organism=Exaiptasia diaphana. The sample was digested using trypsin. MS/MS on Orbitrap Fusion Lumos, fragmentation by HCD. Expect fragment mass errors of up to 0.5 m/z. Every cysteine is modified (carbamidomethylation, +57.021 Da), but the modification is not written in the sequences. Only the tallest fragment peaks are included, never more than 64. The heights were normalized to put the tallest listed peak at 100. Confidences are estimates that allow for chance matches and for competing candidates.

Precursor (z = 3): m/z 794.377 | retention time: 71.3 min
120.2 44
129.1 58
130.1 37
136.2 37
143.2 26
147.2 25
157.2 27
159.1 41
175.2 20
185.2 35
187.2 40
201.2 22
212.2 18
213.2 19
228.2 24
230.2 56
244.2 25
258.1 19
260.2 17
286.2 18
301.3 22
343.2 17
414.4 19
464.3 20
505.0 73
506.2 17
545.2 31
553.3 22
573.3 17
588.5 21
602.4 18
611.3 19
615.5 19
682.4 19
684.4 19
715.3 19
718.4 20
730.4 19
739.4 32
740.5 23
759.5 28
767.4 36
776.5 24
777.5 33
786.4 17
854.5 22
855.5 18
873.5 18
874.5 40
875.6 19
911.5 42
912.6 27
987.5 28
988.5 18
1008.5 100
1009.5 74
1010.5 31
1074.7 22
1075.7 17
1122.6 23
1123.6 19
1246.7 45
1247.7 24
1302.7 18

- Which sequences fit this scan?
  - ALNDFGQDWVLNPGDGAFYGPK	almost certain

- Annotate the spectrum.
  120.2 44 imm(F)
129.1 58 y1-18
130.1 37 ?
136.2 37 imm(Y)
143.2 26 ?
147.2 25 y1
157.2 27 a2
159.1 41 imm(W)
175.2 20 ?
185.2 35 b2
187.2 40 ?
201.2 22 ?
212.2 18 ?
213.2 19 ?
228.2 24 ?
230.2 56 ?
244.2 25 y2
258.1 19 ?
260.2 17 ?
286.2 18 ?
301.3 22 y3
343.2 17 ?
414.4 19 b4
464.3 20 y4
505.0 73 y10(2+)
506.2 17 ?
545.2 31 ?
553.3 22 ?
573.3 17 ?
588.5 21 ?
602.4 18 ?
611.3 19 y5
615.5 19 ?
682.4 19 y6
684.4 19 ?
715.3 19 ?
718.4 20 a7
730.4 19 ?
739.4 32 y7
740.5 23 ?
759.5 28 ?
767.4 36 ?
776.5 24 ?
777.5 33 ?
786.4 17 ?
854.5 22 y8
855.5 18 ?
873.5 18 y16-18(2+)
874.5 40 ?
875.6 19 ?
911.5 42 y9
912.6 27 y9 iso1
987.5 28 ?
988.5 18 ?
1008.5 100 y10
1009.5 74 y10 iso1
1010.5 31 ?
1074.7 22 ?
1075.7 17 ?
1122.6 23 y11
1123.6 19 y11 iso1
1246.7 45 ?
1247.7 24 ?
1302.7 18 ?

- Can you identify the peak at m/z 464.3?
  m/z 464.3 is identified as y4, representing the last 4 residues (YGPK), charge 1+.

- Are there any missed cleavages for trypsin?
  None were missed.

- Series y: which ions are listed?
  y1, y2, y3, y4, y5, y6, y7, y8, y9, y10 and y11.